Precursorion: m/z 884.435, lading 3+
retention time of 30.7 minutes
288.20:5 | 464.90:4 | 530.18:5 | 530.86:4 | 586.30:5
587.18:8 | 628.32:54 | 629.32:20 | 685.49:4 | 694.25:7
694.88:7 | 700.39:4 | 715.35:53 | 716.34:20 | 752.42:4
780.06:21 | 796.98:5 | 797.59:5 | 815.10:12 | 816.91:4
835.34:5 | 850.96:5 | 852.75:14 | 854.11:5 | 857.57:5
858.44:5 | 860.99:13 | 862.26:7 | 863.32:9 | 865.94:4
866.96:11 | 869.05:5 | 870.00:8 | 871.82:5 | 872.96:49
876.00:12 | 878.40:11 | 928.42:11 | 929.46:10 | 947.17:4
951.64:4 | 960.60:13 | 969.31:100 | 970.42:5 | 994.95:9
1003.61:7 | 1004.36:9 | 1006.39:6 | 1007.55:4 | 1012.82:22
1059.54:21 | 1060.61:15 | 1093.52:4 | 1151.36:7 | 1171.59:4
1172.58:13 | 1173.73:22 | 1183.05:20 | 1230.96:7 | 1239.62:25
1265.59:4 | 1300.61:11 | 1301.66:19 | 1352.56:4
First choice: [TMT6plex]-EVQNDLMLQSNGSQYSPNEIR - almost certain, 99%
Modifications: a TMT 6/10/11-plex tag on the N-terminus | Calculated mass: 2650.2860 Da | Share of listed intensity explained: 58% | Protein match: Leucine-rich repeat and calponin homology domain-containing protein 1 (Lrch1, P62046) | Protein's organism: Mus musculus | Residues whose order the peaks leave open: E1-Q3, D5-L6, N11-G12, P17-E19, I20-R21
Peak labels: 288.20 is y2, 586.30 is b3, 628.32 is y5, 629.32 is y5+i, 685.49 is b10-H2O(2+), 694.25 is b10(2+), 700.39 is b4, 715.35 is y6, 716.34 is y6+i, 780.06 is b12(2+), 796.98 is y14(2+), 878.40 is y7, 928.42 is b6, 969.31 is b15(2+), 1003.61 is b16-H2O(2+), 1006.39 is y8, 1007.55 is y8+i, 1012.82 is b16(2+), 1059.54 is b7, 1060.61 is b7+i, 1093.52 is y9, 1172.58 is b8, 1173.73 is b19-H2O(2+), 1183.05 is b19(2+), 1300.61 is b9

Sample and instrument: Derived from Mus musculus. The enzyme used for digestion was trypsin. The fragmentation method was CID, and the measurements were made on Orbitrap Fusion Lumos. Expect fragment mass errors of up to 0.5 m/z.